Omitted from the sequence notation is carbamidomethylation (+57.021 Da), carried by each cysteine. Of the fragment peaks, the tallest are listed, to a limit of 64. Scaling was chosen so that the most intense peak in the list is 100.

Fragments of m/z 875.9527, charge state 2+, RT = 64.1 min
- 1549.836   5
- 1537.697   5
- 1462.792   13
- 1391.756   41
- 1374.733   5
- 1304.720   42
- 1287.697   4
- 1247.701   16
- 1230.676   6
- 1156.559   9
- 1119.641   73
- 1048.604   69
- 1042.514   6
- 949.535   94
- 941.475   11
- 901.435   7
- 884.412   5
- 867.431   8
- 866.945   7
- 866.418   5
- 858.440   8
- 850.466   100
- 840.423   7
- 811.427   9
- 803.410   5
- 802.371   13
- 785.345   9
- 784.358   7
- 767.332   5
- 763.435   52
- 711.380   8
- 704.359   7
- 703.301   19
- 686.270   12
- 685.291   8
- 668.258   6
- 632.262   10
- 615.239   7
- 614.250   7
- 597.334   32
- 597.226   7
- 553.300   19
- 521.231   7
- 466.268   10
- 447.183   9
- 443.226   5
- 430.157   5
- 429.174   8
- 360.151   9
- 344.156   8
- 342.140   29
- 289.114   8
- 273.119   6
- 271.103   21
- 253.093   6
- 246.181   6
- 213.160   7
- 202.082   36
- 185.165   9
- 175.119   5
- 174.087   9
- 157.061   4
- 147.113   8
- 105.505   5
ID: NSSASGQAVVSPISGYVK
Assignment confidence: 99%
Other contenders: nothing close
Mods: none
Calculated mass: 1749.8897 Da
Precursor mass error: +0.6 ppm
Residues the ladder does not order: N1-S2, P12-I13, G15-Y16
Assignments:
- y8, 850.466
- y9, 949.535
- y11, 1119.641
- y10, 1048.604
- y7, 763.435
- y13, 1304.720
- y14, 1391.756
- b2, 202.082
- b4-H2O, 342.140
- b3-H2O, 271.103
- b8, 703.301
- y5, 553.300
- y12, 1247.701
- b9, 802.371
- y15, 1462.792
- b8-NH3, 686.270
- b7, 632.262
- y4, 466.268
- b9-NH3, 785.345
- b4, 360.151
- b5, 447.183
- a2, 174.087
- y1, 147.113
- b3, 289.114
- b8-H2O, 685.291
- prec-NH3(2+), 867.431
- internal ASGQ, 344.156
- b5-H2O, 429.174
- b10, 901.435
- b9-H2O, 784.358
- b7-H2O, 614.250
- b7-NH3, 615.239
- prec-H2O(2+), 866.945
- y2, 246.181
- y12-NH3, 1230.676
- internal SGQ, 273.119
- b10-NH3, 884.412
- b5-NH3, 430.157
- y16, 1549.836
- y14-NH3, 1374.733
- y13-NH3, 1287.697

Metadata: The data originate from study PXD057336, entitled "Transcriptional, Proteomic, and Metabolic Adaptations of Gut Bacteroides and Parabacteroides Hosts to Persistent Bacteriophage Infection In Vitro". Digest: trypsin. Instrument and fragmentation method: Orbitrap Exploris 480, HCD.